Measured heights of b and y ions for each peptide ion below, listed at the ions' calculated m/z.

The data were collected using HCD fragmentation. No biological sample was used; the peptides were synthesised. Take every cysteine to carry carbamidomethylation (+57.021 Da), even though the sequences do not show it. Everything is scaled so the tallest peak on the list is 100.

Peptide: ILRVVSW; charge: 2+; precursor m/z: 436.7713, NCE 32
205.097 100 y1
227.175 6 b2
292.129 71 y2
383.277 49 b3
482.345 48 b4
581.413 81 b5
646.367 60 y5
668.445 82 b6
759.451 78 y6

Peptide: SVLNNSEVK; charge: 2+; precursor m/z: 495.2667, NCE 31
147.113 11 y1
187.108 39 b2
246.181 7 y2
300.192 2 b3
375.224 2 y3
402.217 6 y7++
462.256 7 y4
576.299 17 y5
690.342 49 y6
803.426 100 y7

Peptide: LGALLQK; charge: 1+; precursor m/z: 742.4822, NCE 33
147.113 8 y1
171.113 10 b2
242.150 100 b3
275.171 33 y2
355.234 77 b4
388.255 39 y3
468.318 20 b5
501.340 13 y4
572.377 7 y5
596.377 6 b6
629.398 7 y6

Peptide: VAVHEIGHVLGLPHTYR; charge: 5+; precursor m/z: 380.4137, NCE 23
171.113 31 b2
175.119 5 y1
204.124 5 b4++
270.181 5 b3
281.821 2 y7+++
288.648 6 y4++
337.174 91 y5++
338.182 13 y2
352.538 8 y9+++
393.716 11 y6++
398.224 11 y10+++
407.240 1 b4
417.232 13 y11+++
422.227 100 y7++
439.230 54 y3
454.926 16 y12+++
471.761 7 b9++
478.769 87 y8++
497.940 38 y13+++
528.303 28 y9++
536.283 4 b5
543.627 96 y14+++
556.814 9 b11++
576.289 14 y4
576.650 1 y15+++
613.356 4 b12++
625.344 5 y11++
673.342 53 y5
681.886 1 y12++
706.388 4 b7
746.407 1 y13++
843.447 20 y7
956.531 7 y8

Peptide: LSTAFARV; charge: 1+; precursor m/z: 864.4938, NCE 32
201.123 8 b2
274.187 19 y2
302.171 14 b3
345.224 15 y3
373.208 44 b4
492.293 42 y4
520.277 21 b5
563.330 19 y5
591.314 14 b6
664.378 13 y6
747.415 100 b7

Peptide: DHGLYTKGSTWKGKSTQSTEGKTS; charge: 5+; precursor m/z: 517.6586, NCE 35
106.050 21 y1
207.098 25 y2
212.103 1 b4++
253.093 100 b2
310.115 28 b3
311.656 8 y6++
335.193 9 y3
344.158 1 b6++
354.173 3 b10+++
355.172 1 y7++
392.214 35 y4
408.206 1 b7++
423.199 27 b4
436.717 4 b8++
477.905 1 b13+++
508.927 1 y14+++
520.604 2 b14+++
521.257 31 y5
530.757 6 b10++
542.609 3 y15+++
549.614 3 b15+++
571.620 4 y16+++
583.297 7 b16+++
586.262 16 b5
590.627 3 y17+++
605.799 6 y12++
622.304 15 y6
623.796 3 b11++
625.983 3 b17+++
633.325 3 y18+++
654.994 4 b18+++
667.008 2 y19+++
669.847 3 y13++
687.310 7 b6
709.336 12 y7
716.354 2 b13++
780.402 2 b14++
815.405 2 b7

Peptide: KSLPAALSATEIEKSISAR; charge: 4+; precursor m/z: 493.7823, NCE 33
175.119 21 y1
246.156 4 y2
249.158 2 b5++
284.676 3 b6++
329.218 11 b3
331.203 4 y6++
333.188 16 y3
341.218 1 b7++
384.734 2 b8++
395.725 3 y7++
426.271 6 b4
446.272 7 y4
452.267 12 y8++
497.308 28 b5
516.788 14 y9++
533.304 26 y5
567.312 45 y10++
568.345 71 b6
602.830 35 y11++
615.342 3 y18+++
646.346 100 y12++
661.399 16 y6
681.429 7 b7
702.888 14 y13++
738.407 4 y14++
768.461 1 b8
790.442 18 y7
903.526 8 y8
1032.568 4 y9
1133.616 2 y10

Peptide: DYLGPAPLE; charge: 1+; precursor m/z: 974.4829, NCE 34
148.060 1 y1
261.145 10 y2
279.098 15 b2
358.197 100 y3
392.182 5 b3
429.234 6 y4
449.203 5 b4
526.287 9 y5
546.256 2 b5
583.309 7 y6
617.293 3 b6
696.393 3 y7

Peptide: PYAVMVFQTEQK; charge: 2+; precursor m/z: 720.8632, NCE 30
147.113 3 y1
261.123 63 b2
275.171 9 y2
332.160 100 b3
431.229 36 b4
505.262 21 y4
562.269 19 b5
633.320 14 y5
661.338 10 b6
780.389 46 y6
808.406 3 b7
879.457 34 y7
1010.498 64 y8
1109.566 30 y9
1180.603 47 y10
1343.666 13 y11

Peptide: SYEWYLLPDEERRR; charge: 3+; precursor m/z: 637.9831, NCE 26
175.119 12 y1
244.164 1 y3++
251.103 39 b2
308.686 1 y4++
373.207 7 y5++
380.145 29 b3
479.247 28 y7++
535.789 34 y8++
566.225 8 b4
592.331 66 y9++
673.862 100 y10++
729.288 3 b5
745.406 3 y5
766.902 80 y11++
831.423 62 y12++
842.372 2 b6
912.955 1 y13++

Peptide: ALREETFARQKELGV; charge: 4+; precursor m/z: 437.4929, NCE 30
118.086 10 y1
175.108 17 y2
185.128 6 b2
235.640 2 b4++
288.192 5 y3
300.161 2 b5++
341.230 4 b3
350.685 2 b6++
415.248 1 y7++
417.234 2 y4
450.767 17 y8++
470.272 6 b4
487.260 2 b12+++
521.614 62 y13+++
524.301 36 y9++
524.955 1 b13+++
543.962 9 b14+++
545.329 4 y5
559.309 100 y14+++
574.825 26 y10++
599.315 14 b5
601.817 1 b10++
639.346 4 y11++
665.865 1 b11++
673.388 3 y6
700.362 6 b6
703.867 3 y12++
730.386 2 b12++
900.526 1 y8

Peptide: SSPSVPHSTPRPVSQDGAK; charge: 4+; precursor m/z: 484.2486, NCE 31
147.113 17 y1
175.071 27 b2
218.150 2 y2
272.124 1 b3
275.171 20 y3
390.198 2 y4
460.572 11 y13+++
492.923 41 y14+++
525.946 3 y15+++
527.786 12 y10++
554.957 5 y16+++
578.309 6 y11++
587.308 22 y17+++
605.289 4 y6
621.826 34 y12++
690.355 19 y13++
738.881 100 y14++
788.416 6 y15++
801.410 5 y8
831.932 10 y16++
1242.644 5 y12